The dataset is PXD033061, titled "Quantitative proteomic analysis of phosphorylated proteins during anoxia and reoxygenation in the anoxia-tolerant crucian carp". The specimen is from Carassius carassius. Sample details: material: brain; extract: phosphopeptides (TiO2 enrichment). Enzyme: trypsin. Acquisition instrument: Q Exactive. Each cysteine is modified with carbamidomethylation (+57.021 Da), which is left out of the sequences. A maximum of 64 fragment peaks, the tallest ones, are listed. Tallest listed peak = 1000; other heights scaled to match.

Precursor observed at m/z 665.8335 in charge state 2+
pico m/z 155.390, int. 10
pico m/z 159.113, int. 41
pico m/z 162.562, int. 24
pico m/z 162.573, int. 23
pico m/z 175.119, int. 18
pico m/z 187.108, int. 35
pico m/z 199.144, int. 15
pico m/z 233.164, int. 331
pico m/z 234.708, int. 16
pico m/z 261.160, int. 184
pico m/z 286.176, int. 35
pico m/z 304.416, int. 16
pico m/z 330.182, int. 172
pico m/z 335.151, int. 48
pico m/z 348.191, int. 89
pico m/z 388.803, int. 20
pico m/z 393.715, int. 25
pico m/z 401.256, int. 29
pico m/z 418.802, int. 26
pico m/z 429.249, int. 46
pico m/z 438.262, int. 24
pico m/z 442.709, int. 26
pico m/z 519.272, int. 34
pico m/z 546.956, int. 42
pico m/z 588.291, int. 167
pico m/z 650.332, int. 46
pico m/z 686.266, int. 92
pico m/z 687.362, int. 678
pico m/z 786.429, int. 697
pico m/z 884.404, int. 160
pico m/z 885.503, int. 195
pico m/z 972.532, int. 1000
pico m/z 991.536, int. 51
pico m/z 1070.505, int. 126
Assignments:
y1: 175.119
y2: 335.151
y4: 519.272
y5: 686.266
y7: 884.404
y7^2+: 442.709
y9: 1070.505
b2: 261.160
b3: 348.191
y5-H3PO4: 588.291
y6-H3PO4: 687.362
y7-H3PO4: 786.429
y7-H3PO4^2+: 393.715
y8-H3PO4: 885.503
y9-H3PO4: 972.532
b3-H2O: 330.182
b4-H2O: 429.249
a2: 233.164
int(SV-CO): 159.113
int(SV): 187.108
int(VV): 199.144
int(SVV): 286.176
Sequence: FLSVVVS(ph)ALCR
Match confidence: 99%
Modifications: phosphorylation on S7; Chemical formula: C56H96N15O18PS; Theoretical neutral mass: 1329.6516 Da; Matched intensity: 93%; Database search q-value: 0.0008; Precursor neutral mass: 1329.652 Da; Residues the ladder does not order: F1-L2, A8-L9